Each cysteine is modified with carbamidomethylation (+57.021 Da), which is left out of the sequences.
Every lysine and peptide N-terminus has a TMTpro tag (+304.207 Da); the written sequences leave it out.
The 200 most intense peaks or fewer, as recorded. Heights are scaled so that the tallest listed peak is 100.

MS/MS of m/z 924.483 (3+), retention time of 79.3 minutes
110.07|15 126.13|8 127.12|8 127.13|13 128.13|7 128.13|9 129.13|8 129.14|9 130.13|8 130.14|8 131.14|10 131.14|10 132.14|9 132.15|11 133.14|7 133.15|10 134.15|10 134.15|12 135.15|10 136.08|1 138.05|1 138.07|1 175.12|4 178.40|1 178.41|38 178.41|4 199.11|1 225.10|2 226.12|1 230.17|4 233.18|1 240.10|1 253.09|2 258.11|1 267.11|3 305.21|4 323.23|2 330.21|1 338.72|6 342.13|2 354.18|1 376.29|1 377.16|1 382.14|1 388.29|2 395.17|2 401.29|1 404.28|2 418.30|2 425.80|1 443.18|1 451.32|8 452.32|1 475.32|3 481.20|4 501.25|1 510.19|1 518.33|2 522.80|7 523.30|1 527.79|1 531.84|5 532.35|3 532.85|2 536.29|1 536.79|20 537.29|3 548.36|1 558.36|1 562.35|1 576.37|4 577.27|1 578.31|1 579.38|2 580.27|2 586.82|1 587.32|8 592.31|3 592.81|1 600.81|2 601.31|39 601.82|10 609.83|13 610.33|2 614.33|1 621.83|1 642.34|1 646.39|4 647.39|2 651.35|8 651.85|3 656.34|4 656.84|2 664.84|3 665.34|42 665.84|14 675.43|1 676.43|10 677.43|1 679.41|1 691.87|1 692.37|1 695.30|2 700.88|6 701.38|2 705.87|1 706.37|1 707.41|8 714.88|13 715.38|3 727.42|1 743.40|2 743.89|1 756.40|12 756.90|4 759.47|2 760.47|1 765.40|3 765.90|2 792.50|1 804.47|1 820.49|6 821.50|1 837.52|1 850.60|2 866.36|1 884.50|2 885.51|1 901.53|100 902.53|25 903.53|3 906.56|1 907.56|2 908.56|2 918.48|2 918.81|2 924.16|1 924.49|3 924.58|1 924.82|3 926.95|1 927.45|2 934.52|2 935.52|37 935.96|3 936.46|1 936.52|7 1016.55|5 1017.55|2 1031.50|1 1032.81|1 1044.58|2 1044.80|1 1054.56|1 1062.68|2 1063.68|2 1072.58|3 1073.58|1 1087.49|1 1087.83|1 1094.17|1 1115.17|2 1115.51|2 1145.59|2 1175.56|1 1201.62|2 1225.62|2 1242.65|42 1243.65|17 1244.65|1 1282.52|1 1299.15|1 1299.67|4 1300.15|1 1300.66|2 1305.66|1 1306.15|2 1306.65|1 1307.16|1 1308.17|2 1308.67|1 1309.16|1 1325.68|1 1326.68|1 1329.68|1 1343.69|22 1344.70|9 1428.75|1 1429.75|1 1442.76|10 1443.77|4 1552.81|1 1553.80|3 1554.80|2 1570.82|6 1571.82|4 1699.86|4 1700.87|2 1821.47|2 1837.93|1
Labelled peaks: 175.12 (y1), 401.29 (y3), 548.36 (y4), 804.47 (y7), 901.53 (y8), 1016.55 (y9), 1145.59 (y10), 1242.65 (y11), 621.83 (y11 2+), 1343.69 (y12), 1442.76 (y13), 1570.82 (y14), 1699.86 (y15), 475.32 (b2), 576.37 (b3), 707.41 (b4), 820.49 (b5), 935.52 (b6), 1072.58 (b7), 536.79 (b7 2+), 1201.62 (b8), 601.31 (b8 2+), 1329.68 (b9), 665.34 (b9 2+), 1428.75 (b10), 714.88 (b10 2+), 765.40 (b11 2+), 935.96 (b14 2+), 884.50 (y8-NH3), 1225.62 (y11-NH3), 1325.68 (y12-H2O), 1552.81 (y14-H2O), 1553.80 (y14-NH3), 558.36 (b3-H2O), 1054.56 (b7-H2O), 527.79 (b7-H2O 2+), 592.31 (b8-H2O 2+), 656.34 (b9-H2O 2+), 705.87 (b10-H2O 2+), 756.40 (b11-H2O 2+), 926.95 (b14-H2O 2+), 927.45 (b14-NH3 2+), 679.41 (a4), 792.50 (a5), 1044.58 (a7), 918.48 (precursor-H2O 3+), 199.11 (internal TP), 225.10 (internal DH-CO), 226.12 (internal PGA), 240.10 (internal EQ-H2O), 253.09 (internal DH), 258.11 (internal EQ), 267.11 (internal HE), 342.13 (internal PED), 354.18 (internal PGAQ), 377.16 (internal HEQ-H2O), 382.14 (internal DHE), 395.17 (internal HEQ), 443.18 (internal TPED), 501.25 (internal PGAQF), 510.19 (internal DHEQ), 614.33 (internal PGAQFL), 110.07 (immonium H), 305.21 (cleaved tag), 126.13 (tag reporter), 127.12 (tag reporter), 127.13 (tag reporter), 128.13 (tag reporter), 128.13 (tag reporter), 129.13 (tag reporter), 129.14 (tag reporter), 130.13 (tag reporter), 130.14 (tag reporter), 131.14 (tag reporter), 131.14 (tag reporter), 132.14 (tag reporter), 132.15 (tag reporter), 133.14 (tag reporter), 133.15 (tag reporter), 134.15 (tag reporter), 134.15 (tag reporter), 135.15 (tag reporter), 537.29 (b7 2+ 13C), 592.81 (b8-H2O 2+ 13C), 601.82 (b8 2+ 13C), 656.84 (b9-H2O 2+ 13C), 665.84 (b9 2+ 13C), 715.38 (b10 2+ 13C), 756.90 (b11-H2O 2+ 13C), 765.90 (b11 2+ 13C), 821.50 (b5 13C), 885.51 (y8-NH3 13C), 902.53 (y8 13C), 903.53 (y8 13C2), 918.81 (precursor-H2O 3+ 13C), 936.46 (b14 2+ 13C), 936.52 (b6 13C), 1017.55 (y9 13C), 1073.58 (b7 13C), 1243.65 (y11 13C), 1244.65 (y11 13C2), 1326.68 (y12-H2O 13C), 1344.70 (y12 13C), 1429.75 (b10 13C), 1443.77 (y13 13C), 1554.80 (y14-NH3 13C), 1571.82 (y14 13C), 1700.87 (y15 13C)
Possible sequences: {"GLTMLDHEQVTPEDPGAQFLIR": "98%"}
Molecular formula: C116[13C]7H196N30[15N]2O38S; Monoisotopic mass: 2770.4285 Da; Matched intensity: 75%; Cleavages seen: 17 of 21; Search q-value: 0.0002; Protein: SUMO-activating enzyme subunit 1 (SAE1, Q9UBE0); Organism: Homo sapiens; Order not shown by the fragments: G1-L2, G16-Q18

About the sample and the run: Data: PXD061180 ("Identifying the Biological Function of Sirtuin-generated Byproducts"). Sample source (organism): Homo sapiens. Sample conditions: strain: HCT116; material: cell lysate; extract: soluble fraction after 48-58 °C heat gradient; multiplexed treatments: water control, O-acetyl-ADP-ribose, ADP-ribose, nicotinamide, NAD, AMP (1 mM each). Cleavage enzyme: trypsin. MS2 spectra: HCD, acquired on Orbitrap Fusion Lumos.